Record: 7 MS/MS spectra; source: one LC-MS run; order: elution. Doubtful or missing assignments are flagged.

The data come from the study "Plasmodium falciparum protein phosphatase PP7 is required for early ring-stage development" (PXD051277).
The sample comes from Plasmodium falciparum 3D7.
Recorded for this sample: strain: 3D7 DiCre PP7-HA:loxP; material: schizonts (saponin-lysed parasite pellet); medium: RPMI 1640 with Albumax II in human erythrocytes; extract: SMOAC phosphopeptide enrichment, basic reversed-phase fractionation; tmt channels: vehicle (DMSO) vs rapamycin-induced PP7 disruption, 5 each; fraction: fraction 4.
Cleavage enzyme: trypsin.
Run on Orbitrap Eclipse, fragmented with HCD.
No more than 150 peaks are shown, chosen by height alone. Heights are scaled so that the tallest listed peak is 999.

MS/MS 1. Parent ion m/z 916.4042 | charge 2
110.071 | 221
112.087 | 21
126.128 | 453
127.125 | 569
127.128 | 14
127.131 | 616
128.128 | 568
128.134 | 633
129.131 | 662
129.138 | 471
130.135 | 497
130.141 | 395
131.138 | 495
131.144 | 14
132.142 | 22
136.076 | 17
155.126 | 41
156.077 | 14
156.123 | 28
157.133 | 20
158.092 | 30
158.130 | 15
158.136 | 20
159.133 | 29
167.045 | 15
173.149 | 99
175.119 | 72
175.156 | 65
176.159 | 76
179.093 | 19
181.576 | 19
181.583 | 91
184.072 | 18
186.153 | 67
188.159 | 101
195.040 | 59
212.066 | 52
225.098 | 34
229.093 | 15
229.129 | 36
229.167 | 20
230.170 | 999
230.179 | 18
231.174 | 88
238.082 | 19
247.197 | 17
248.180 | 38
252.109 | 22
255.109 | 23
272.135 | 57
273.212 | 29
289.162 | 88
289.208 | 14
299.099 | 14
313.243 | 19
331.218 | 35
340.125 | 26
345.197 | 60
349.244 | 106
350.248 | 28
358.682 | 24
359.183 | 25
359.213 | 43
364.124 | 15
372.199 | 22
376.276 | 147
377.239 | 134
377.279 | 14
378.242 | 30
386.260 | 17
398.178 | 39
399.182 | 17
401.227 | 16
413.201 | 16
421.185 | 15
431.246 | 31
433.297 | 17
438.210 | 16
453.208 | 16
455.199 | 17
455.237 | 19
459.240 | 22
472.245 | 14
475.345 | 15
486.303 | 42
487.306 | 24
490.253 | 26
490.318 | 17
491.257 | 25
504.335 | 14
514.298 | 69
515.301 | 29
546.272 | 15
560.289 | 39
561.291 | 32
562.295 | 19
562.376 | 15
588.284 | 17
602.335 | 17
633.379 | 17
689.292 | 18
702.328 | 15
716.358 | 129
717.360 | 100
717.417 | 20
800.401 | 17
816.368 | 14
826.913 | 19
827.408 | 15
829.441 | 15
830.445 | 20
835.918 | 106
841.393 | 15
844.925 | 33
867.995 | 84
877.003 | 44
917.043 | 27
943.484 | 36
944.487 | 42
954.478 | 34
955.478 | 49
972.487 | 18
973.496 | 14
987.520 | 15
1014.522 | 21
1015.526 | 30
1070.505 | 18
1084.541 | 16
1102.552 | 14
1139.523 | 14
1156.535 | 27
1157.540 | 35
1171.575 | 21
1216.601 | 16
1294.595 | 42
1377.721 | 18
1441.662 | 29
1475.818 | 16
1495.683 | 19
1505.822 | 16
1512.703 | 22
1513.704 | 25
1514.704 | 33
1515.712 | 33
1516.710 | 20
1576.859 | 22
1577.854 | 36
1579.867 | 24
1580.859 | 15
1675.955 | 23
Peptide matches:
1. [TMT6plex]-FHSDINASNM[Oxidation]T[Phospho]NR, probability 60%
2. [TMT6plex]-FHSDINAS[Phospho]NM[Oxidation]TNR, probability 35%
Precursor neutral mass: 1830.794 Da
Peak assignments (top candidate): 110.071 = imm(H); 112.087 = imm(R-NH3); 126.128 = reporter; 127.125 = reporter; 127.128 = reporter; 127.131 = reporter; 128.128 = reporter; 128.134 = reporter; 129.131 = reporter; 129.138 = reporter; 130.135 = reporter; 130.141 = reporter; 131.138 = reporter; 131.144 = reporter; 132.142 = reporter 13C; 158.092 = y1-NH3; 175.119 = y1; 230.170 = cleaved tag; 231.174 = cleaved tag 13C; 272.135 = y2-NH3; 289.162 = y2; 340.125 = int(HSD); 349.244 = a1; 350.248 = a1 13C; 372.199 = y3-H3PO4; 377.239 = b1; 378.242 = b1 13C; 453.208 = int(HSDI); 472.245 = b6++; 486.303 = a2; 487.306 = a2 13C; 514.298 = b2; 515.301 = b2 13C; 716.358 = b4; 717.360 = b4 13C; 829.441 = b5; 943.484 = b6; 944.487 = b6 13C; 1014.522 = b7

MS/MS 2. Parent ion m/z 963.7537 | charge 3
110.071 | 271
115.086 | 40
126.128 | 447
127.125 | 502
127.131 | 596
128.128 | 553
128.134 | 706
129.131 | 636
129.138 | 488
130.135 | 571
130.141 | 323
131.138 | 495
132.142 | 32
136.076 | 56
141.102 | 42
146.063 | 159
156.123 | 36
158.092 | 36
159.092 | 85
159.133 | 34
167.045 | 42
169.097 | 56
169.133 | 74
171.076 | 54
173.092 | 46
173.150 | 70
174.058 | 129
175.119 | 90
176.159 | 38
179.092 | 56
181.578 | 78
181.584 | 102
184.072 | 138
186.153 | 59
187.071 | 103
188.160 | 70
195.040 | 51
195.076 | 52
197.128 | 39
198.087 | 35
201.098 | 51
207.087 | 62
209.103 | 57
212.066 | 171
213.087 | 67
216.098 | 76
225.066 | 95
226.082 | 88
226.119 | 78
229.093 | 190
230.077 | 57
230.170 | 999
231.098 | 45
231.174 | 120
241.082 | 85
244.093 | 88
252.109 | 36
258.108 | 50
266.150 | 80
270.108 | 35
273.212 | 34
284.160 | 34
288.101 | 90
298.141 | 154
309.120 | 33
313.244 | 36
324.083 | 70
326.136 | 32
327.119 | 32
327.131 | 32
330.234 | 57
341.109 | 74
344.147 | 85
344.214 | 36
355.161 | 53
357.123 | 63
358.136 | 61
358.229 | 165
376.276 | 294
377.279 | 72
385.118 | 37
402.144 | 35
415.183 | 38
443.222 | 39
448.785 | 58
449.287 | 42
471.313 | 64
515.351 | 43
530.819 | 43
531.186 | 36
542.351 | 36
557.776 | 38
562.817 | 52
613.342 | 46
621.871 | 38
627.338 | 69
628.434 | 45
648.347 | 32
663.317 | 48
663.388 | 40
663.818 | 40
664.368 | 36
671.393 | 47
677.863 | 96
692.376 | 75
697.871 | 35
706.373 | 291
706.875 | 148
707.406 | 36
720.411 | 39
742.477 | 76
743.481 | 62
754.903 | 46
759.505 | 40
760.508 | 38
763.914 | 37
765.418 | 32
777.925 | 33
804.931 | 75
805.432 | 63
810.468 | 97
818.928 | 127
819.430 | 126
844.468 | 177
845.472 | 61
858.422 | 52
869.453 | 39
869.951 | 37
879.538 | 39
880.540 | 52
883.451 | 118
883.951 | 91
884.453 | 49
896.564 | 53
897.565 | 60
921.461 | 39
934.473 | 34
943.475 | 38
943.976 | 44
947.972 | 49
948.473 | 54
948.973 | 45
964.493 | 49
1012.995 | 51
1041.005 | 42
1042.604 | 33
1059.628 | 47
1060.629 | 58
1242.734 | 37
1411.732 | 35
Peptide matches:
1. [Acetyl]-MNNENT[Phospho]MNNDDNTSLYHNLRK[TMT6plex], probability 50%
2. [Acetyl]-MNNENTMNNDDNTS[Phospho]LYHNLRK[TMT6plex], probability 20%
3. [Acetyl]-MNNENTMNNDDNT[Phospho]SLYHNLRK[TMT6plex], probability 15%
Precursor neutral mass: 2888.239 Da
Peak assignments (top candidate): 110.071 = imm(H); 126.128 = reporter; 127.125 = reporter; 127.131 = reporter; 128.128 = reporter; 128.134 = reporter; 129.131 = reporter; 129.138 = reporter; 130.135 = reporter; 130.141 = reporter; 131.138 = reporter; 132.142 = reporter 13C; 136.076 = imm(Y); 146.063 = a1; 174.058 = b1; 230.170 = cleaved tag; 231.174 = cleaved tag 13C; 288.101 = b2; 376.276 = y1; 377.279 = y1 13C; 385.118 = b3-NH3; 402.144 = b3; 448.785 = y5++; 449.287 = y5++ 13C; 515.351 = y2-NH3; 531.186 = b4; 628.434 = y3-NH3; 742.477 = y4-NH3; 743.481 = y4-NH3 13C; 759.505 = y4; 760.508 = y4 13C; 879.538 = y5-NH3; 896.564 = y5; 897.565 = y5 13C; 1042.604 = y6-NH3; 1059.628 = y6; 1060.629 = y6 13C

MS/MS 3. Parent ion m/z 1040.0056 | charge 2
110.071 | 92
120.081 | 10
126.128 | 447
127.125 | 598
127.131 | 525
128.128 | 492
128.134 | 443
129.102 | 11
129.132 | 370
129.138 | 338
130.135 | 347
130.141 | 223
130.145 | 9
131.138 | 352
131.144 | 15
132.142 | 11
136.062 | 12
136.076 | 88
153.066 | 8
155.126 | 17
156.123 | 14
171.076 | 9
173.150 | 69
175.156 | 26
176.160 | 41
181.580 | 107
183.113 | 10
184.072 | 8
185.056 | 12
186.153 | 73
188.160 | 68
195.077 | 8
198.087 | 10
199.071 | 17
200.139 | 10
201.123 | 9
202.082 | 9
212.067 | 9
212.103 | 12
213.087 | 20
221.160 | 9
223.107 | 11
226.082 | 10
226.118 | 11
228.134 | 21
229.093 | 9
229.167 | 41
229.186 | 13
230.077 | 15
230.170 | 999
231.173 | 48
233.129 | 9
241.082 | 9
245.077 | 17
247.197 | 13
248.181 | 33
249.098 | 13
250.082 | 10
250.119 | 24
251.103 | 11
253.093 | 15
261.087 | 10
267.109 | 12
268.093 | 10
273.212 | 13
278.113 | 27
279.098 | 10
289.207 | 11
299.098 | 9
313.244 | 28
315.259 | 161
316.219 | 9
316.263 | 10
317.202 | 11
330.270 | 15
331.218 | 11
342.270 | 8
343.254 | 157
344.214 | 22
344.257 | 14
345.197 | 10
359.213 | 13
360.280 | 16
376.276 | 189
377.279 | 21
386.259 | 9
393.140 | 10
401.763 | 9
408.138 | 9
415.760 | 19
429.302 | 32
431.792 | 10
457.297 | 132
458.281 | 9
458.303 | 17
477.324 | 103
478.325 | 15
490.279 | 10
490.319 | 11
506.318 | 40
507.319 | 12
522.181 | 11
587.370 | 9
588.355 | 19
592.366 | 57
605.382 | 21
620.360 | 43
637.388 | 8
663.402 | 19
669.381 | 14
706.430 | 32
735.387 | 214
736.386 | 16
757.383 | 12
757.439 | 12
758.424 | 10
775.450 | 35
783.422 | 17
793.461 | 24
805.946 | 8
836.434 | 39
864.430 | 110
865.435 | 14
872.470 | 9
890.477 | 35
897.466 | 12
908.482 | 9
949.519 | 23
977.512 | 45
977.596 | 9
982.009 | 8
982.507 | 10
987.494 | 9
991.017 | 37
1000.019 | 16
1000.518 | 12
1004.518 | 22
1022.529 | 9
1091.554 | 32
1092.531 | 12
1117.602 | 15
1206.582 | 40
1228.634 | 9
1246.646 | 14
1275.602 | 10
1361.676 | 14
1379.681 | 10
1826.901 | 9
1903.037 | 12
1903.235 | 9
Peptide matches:
1. [TMT6plex]-INYDELNDS[Phospho]TQTK[TMT6plex], probability 98%
Elemental formula: C80[13C]8H142N19[15N]2O34P; Explained intensity: 83%; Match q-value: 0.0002; Precursor neutral mass: 2077.997 Da
Peak assignments: 126.128 = reporter; 127.125 = reporter; 127.131 = reporter; 128.128 = reporter; 128.134 = reporter; 129.132 = reporter; 129.138 = reporter; 130.135 = reporter; 130.141 = reporter; 130.145 = reporter; 131.138 = reporter; 131.144 = reporter; 132.142 = reporter 13C; 136.076 = imm(Y); 200.139 = int(LN-CO); 202.082 = int(ND-CO); 228.134 = int(LN); 230.077 = int(ND); 230.170 = cleaved tag; 231.173 = cleaved tag 13C; 245.077 = int(DE); 250.119 = int(NY-CO); 251.103 = int(YD-CO); 278.113 = int(NY); 279.098 = int(YD); 315.259 = a1; 316.263 = a1 13C; 343.254 = b1; 344.257 = b1 13C; 376.276 = y1; 377.279 = y1 13C; 393.140 = int(NYD); 408.138 = int(YDE); 429.302 = a2; 457.297 = b2; 458.303 = b2 13C; 477.324 = y2; 478.325 = y2 13C; 522.181 = int(NYDE); 587.370 = y3-H2O; 588.355 = y3-NH3; 592.366 = a3; 605.382 = y3; 620.360 = b3; 706.430 = y4; 735.387 = b4; 736.386 = b4 13C; 775.450 = y5-H3PO4; 836.434 = a5; 864.430 = b5; 865.435 = b5 13C; 890.477 = y6-H3PO4; 949.519 = a6; 977.512 = b6; 991.017 = precursor-H3PO4++; 1004.518 = y7-H3PO4; 1091.554 = b7; 1117.602 = y8-H3PO4; 1206.582 = b8; 1246.646 = y9-H3PO4; 1275.602 = b9-H3PO4; 1361.676 = y10-H3PO4

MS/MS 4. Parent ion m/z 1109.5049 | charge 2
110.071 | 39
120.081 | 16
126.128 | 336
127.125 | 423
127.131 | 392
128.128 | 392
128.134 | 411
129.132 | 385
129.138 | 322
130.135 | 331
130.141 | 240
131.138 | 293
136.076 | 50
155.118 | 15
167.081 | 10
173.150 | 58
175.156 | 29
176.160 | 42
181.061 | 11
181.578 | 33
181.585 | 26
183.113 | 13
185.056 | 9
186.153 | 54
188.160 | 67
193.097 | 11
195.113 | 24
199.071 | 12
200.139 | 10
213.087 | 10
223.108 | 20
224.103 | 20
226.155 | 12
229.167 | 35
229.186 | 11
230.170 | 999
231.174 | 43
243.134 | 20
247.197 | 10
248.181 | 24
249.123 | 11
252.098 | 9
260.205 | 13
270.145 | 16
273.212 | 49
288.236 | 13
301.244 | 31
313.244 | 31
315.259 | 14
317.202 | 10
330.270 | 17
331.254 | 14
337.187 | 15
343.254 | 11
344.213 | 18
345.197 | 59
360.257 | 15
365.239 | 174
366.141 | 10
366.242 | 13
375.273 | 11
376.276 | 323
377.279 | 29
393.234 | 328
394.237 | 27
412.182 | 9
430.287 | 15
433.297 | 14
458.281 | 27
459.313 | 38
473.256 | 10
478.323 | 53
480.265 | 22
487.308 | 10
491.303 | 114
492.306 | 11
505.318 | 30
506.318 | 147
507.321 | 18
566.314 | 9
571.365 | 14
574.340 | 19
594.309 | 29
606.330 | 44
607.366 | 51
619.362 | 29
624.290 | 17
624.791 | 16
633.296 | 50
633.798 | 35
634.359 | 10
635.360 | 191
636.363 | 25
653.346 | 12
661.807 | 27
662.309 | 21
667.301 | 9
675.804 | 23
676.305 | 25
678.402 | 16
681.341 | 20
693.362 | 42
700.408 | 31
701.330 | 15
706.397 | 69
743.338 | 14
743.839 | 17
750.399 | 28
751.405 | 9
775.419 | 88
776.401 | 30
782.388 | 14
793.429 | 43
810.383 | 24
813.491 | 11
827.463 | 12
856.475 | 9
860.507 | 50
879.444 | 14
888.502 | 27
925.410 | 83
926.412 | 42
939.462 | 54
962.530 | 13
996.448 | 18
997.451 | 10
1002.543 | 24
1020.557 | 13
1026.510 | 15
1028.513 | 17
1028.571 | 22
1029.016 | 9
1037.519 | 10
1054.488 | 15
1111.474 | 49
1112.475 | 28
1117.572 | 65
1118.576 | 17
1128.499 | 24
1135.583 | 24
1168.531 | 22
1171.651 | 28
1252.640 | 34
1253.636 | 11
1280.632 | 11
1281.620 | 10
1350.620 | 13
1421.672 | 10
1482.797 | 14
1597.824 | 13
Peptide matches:
1. [TMT6plex]-YLEASINDY[Phospho]M[Oxidation]SDDK[TMT6plex], probability 95%
Elemental formula: C87[13C]8H147N18[15N]2O36PS; Explained intensity: 74%; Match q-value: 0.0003; Precursor neutral mass: 2216.995 Da
Peak assignments: 126.128 = reporter; 127.125 = reporter; 127.131 = reporter; 128.128 = reporter; 128.134 = reporter; 129.132 = reporter; 129.138 = reporter; 130.135 = reporter; 130.141 = reporter; 131.138 = reporter; 136.076 = imm(Y); 230.170 = cleaved tag; 231.174 = cleaved tag 13C; 365.239 = a1; 366.242 = a1 13C; 376.276 = y1; 377.279 = y1 13C; 393.234 = b1; 394.237 = b1 13C; 478.323 = a2; 491.303 = y2; 492.306 = y2 13C; 506.318 = b2; 507.321 = b2 13C; 606.330 = y3; 607.366 = a3; 635.360 = b3; 636.363 = b3 13C; 678.402 = a4; 693.362 = y4; 706.397 = b4; 775.419 = b5-H2O; 776.401 = y5-CH4SO; 793.429 = b5; 888.502 = b6-H2O; 1002.543 = b7-H2O; 1020.557 = b7; 1117.572 = b8-H2O; 1118.576 = b8-H2O 13C; 1135.583 = b8

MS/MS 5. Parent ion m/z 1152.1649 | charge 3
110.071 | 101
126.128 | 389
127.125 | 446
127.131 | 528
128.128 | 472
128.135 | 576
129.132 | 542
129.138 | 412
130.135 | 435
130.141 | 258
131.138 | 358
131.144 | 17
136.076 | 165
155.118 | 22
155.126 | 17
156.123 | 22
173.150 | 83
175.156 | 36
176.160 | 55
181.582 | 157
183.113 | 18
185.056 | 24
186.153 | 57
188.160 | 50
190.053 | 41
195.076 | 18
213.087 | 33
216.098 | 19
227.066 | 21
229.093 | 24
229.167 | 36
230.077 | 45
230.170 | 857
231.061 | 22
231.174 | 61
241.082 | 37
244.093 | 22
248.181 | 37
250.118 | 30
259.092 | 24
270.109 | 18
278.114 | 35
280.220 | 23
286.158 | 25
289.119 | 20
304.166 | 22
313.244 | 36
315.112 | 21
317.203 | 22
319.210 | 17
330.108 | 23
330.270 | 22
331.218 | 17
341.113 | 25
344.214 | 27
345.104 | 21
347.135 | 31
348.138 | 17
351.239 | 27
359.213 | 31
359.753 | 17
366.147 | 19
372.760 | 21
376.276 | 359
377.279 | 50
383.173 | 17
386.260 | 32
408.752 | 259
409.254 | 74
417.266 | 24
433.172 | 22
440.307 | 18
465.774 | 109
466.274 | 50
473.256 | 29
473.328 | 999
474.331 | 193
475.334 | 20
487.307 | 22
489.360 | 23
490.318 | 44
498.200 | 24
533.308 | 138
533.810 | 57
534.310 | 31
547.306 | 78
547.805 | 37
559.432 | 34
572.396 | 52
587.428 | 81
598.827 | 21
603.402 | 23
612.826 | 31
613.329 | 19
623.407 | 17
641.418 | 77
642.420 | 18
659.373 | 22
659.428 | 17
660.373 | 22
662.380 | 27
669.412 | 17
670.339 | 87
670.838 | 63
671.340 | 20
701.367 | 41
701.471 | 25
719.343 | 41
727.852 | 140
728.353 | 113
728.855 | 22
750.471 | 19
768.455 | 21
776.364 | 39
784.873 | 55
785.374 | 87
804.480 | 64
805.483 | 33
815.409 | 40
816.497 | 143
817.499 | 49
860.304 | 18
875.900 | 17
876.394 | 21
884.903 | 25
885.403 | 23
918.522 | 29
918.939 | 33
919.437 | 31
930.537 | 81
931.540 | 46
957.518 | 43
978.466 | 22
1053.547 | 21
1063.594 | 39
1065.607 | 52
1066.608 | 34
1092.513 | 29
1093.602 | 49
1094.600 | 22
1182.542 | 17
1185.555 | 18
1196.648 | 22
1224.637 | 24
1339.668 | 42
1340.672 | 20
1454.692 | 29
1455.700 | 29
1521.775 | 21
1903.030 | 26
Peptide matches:
1. [TMT6plex]-K[TMT6plex]NDNYMDDNMS[Phospho]IDDNDNYS[Phospho]VPK[TMT6plex], probability 99%
Elemental formula: C130[13C]12H221N32[15N]3O56P2S2; Explained intensity: 79%; Precursor neutral mass: 3453.473 Da
Peak assignments: 126.128 = reporter; 127.125 = reporter; 127.131 = reporter; 128.128 = reporter; 128.135 = reporter; 129.132 = reporter; 129.138 = reporter; 130.135 = reporter; 130.141 = reporter; 131.138 = reporter; 131.144 = reporter; 136.076 = imm(Y); 230.077 = int(ND); 230.170 = cleaved tag; 231.061 = int(DD); 231.174 = cleaved tag 13C; 250.118 = int(NY-CO); 278.114 = int(NY); 345.104 = int(DDN); 351.239 = b2++; 376.276 = y1; 377.279 = y1 13C; 408.752 = b3++; 409.254 = b3++ 13C; 465.774 = b4++; 466.274 = b4++ 13C; 473.328 = y2; 474.331 = y2 13C; 475.334 = y2 13C2; 547.306 = b5++; 547.805 = b5++ 13C; 559.432 = a1; 572.396 = y3; 587.428 = b1; 612.826 = b6++; 613.329 = b6++ 13C; 641.418 = y4-H3PO4; 642.420 = y4-H3PO4 13C; 670.339 = b7++; 670.838 = b7++ 13C; 671.340 = b7++ 13C2; 701.471 = b2; 719.343 = b8-NH3++; 727.852 = b8++; 728.353 = b8++ 13C; 728.855 = b8++ 13C2; 776.364 = b9-NH3++; 784.873 = b9++; 785.374 = b9++ 13C; 804.480 = y5-H3PO4; 805.483 = y5-H3PO4 13C; 816.497 = b3; 817.499 = b3 13C; 884.903 = b11-H3PO4++; 885.403 = b11-H3PO4++ 13C; 918.522 = y6-H3PO4; 930.537 = b4; 931.540 = b4 13C; 1065.607 = a5; 1066.608 = a5 13C; 1093.602 = b5; 1094.600 = b5 13C; 1196.648 = a6; 1224.637 = b6; 1339.668 = b7; 1340.672 = b7 13C; 1454.692 = b8; 1455.700 = b8 13C

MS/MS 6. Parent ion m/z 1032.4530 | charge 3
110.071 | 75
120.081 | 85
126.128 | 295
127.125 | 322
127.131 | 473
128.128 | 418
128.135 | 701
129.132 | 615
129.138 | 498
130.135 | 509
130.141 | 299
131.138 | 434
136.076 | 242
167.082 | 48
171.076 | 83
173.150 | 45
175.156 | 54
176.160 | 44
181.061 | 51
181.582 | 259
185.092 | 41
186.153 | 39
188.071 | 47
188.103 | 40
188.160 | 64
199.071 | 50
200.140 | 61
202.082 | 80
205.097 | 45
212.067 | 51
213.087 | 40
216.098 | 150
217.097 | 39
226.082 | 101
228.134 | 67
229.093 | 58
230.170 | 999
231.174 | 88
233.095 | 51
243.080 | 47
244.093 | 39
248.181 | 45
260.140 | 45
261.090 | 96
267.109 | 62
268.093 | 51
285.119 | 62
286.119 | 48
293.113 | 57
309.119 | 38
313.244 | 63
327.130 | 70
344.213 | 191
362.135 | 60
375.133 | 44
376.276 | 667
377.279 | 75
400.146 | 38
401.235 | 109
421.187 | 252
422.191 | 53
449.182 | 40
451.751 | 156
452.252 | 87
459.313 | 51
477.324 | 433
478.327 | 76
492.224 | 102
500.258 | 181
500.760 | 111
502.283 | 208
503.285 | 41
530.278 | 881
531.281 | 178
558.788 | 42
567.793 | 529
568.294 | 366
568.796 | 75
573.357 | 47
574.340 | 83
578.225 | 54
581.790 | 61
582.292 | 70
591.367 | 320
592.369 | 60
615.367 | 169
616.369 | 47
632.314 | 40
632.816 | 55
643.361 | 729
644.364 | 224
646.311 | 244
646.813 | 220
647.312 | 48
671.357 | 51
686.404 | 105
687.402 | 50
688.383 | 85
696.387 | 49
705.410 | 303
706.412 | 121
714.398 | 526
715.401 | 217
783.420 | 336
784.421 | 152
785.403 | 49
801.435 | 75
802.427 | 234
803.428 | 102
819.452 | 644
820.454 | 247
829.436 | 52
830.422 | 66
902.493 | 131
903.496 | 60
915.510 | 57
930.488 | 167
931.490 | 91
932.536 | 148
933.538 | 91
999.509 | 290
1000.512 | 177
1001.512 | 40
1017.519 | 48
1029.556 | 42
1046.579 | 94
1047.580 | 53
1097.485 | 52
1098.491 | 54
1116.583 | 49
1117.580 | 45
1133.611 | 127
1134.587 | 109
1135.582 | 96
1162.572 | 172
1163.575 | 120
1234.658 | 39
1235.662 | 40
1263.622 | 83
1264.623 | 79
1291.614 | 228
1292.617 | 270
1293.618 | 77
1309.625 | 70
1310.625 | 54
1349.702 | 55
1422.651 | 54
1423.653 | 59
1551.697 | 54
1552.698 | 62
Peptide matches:
1. [TMT6plex]-NGELAS[Phospho]FSYEMENT[Phospho]SNINNNTK[TMT6plex], probability 45%
2. [TMT6plex]-NGELAS[Phospho]FSY[Phospho]EMENTSNINNNTK[TMT6plex], probability 30%
3. [TMT6plex]-NGELASFS[Phospho]YEMENT[Phospho]SNINNNTK[TMT6plex], probability 15%
4. [TMT6plex]-NGELASFS[Phospho]Y[Phospho]EMENTSNINNNTK[TMT6plex], probability 5%
Precursor neutral mass: 3094.337 Da
Peak assignments (top candidate): 120.081 = imm(F); 126.128 = reporter; 127.125 = reporter; 127.131 = reporter; 128.128 = reporter; 128.135 = reporter; 129.132 = reporter; 129.138 = reporter; 130.135 = reporter; 130.141 = reporter; 131.138 = reporter; 136.076 = imm(Y); 188.103 = int(NT-CO); 200.140 = int(NI-CO); 202.082 = int(SN); 216.098 = int(NT); 226.082 = int(EN-H2O); 228.134 = int(NI); 229.093 = int(NN); 230.170 = cleaved tag; 231.174 = cleaved tag 13C; 233.095 = int(EM-CO); 243.080 = int(EM-H2O); 244.093 = int(EN); 261.090 = int(EM); 293.113 = int(YE); 344.213 = b1; 375.133 = int(MEN); 376.276 = y1; 377.279 = y1 13C; 401.235 = b2; 459.313 = y2-H2O; 477.324 = y2; 478.327 = y2 13C; 502.283 = a3; 503.285 = a3 13C; 530.278 = b3; 531.281 = b3 13C; 573.357 = y3-H2O; 574.340 = y3-NH3; 591.367 = y3; 592.369 = y3 13C; 615.367 = a4; 616.369 = a4 13C; 643.361 = b4; 644.364 = b4 13C; 686.404 = a5; 687.402 = y4-H2O; 688.383 = y4-NH3; 696.387 = b5-H2O; 705.410 = y4; 706.412 = y4 13C; 714.398 = b5; 715.401 = b5 13C; 783.420 = b6-H3PO4; 784.421 = b6-H3PO4 13C; 801.435 = y5-H2O; 802.427 = y5-NH3; 803.428 = y5-NH3 13C; 819.452 = y5; 820.454 = y5 13C; 915.510 = y6-NH3; 930.488 = b7-H3PO4; 931.490 = b7-H3PO4 13C; 932.536 = y6; 933.538 = y6 13C; 1017.519 = b8-H3PO4; 1029.556 = y7-NH3; 1046.579 = y7; 1047.580 = y7 13C; 1097.485 = b8-H2O; 1098.491 = b8-H2O 13C; 1116.583 = y8-NH3; 1117.580 = y8-NH3 13C; 1133.611 = y8; 1309.625 = b10-H3PO4; 1310.625 = b10-H3PO4 13C

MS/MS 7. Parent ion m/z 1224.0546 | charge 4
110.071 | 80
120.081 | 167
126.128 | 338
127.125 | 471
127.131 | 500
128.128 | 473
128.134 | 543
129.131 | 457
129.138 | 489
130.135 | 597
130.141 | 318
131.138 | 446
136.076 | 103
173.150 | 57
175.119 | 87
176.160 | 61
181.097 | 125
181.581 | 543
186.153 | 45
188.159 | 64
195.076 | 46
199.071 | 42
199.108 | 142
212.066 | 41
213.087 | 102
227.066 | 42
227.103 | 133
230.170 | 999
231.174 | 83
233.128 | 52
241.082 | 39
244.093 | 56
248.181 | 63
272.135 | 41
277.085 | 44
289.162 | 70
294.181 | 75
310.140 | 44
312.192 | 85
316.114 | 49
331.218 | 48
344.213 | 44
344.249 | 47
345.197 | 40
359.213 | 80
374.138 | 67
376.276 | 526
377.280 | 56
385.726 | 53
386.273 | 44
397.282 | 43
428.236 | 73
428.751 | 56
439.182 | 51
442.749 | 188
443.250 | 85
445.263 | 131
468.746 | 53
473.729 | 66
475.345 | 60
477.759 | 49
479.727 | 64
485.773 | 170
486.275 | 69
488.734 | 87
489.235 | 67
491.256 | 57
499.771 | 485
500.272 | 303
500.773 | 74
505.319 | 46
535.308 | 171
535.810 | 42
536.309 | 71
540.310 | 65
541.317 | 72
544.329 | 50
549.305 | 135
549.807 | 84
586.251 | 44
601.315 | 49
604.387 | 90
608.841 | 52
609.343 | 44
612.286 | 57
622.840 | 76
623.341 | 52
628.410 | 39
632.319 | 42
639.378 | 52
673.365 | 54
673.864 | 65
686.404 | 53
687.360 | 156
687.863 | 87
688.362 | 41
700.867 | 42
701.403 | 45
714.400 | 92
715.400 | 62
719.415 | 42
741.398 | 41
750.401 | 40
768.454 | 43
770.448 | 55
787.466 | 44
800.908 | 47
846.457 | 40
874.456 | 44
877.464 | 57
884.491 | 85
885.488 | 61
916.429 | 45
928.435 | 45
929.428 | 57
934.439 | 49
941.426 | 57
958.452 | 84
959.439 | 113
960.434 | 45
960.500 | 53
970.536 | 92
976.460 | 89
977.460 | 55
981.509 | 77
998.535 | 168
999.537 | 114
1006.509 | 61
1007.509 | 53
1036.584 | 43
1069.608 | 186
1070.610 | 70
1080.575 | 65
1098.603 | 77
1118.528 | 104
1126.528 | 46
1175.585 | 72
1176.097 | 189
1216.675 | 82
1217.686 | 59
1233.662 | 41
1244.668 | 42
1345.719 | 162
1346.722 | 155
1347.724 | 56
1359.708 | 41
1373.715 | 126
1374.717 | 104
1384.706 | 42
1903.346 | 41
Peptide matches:
1. [TMT6plex]-RGNVNNNVFEPEM[Oxidation]EFIDAEQDDNEEDVPTLLPYSS[Phospho]DRNR, probability 50%
2. [TMT6plex]-RGNVNNNVFEPEM[Oxidation]EFIDAEQDDNEEDVPTLLPYS[Phospho]SDRNR, probability 40%
Precursor neutral mass: 4892.189 Da
Peak assignments (top candidate): 120.081 = imm(F); 126.128 = reporter; 127.125 = reporter; 127.131 = reporter; 128.128 = reporter; 128.134 = reporter; 129.131 = reporter; 129.138 = reporter; 130.135 = reporter; 130.141 = reporter; 131.138 = reporter; 136.076 = imm(Y); 175.119 = y1; 230.170 = cleaved tag; 231.174 = cleaved tag 13C; 272.135 = y2-NH3; 289.162 = y2; 294.181 = int(PTL-H2O); 312.192 = int(PTL); 316.114 = int(DAE); 374.138 = int(PEM[Oxidation]); 385.726 = b5++; 386.273 = b1; 428.236 = y3-NH3; 442.749 = b6++; 443.250 = b6++ 13C; 445.263 = y3; 488.734 = y8-H3PO4++; 489.235 = y8-H3PO4++ 13C; 491.256 = b7-NH3++; 499.771 = b7++; 500.272 = b7++ 13C; 500.773 = b7++ 13C2; 540.310 = b3-NH3; 549.305 = b8++; 549.807 = b8++ 13C; 622.840 = b9++; 623.341 = b9++ 13C; 639.378 = b4-NH3; 687.360 = b10++; 687.863 = b10++ 13C; 688.362 = b10++ 13C2; 700.867 = y12-H3PO4++; 750.401 = y13-H3PO4++; 770.448 = b5; 884.491 = b6; 885.488 = b6 13C; 970.536 = a7; 976.460 = y8-H3PO4; 977.460 = y8-H3PO4 13C; 981.509 = b7-NH3; 998.535 = b7; 999.537 = b7 13C; 1080.575 = b8-NH3; 1216.675 = a9; 1217.686 = a9 13C; 1244.668 = b9; 1345.719 = a10; 1346.722 = a10 13C; 1347.724 = a10 13C2; 1373.715 = b10; 1374.717 = b10 13C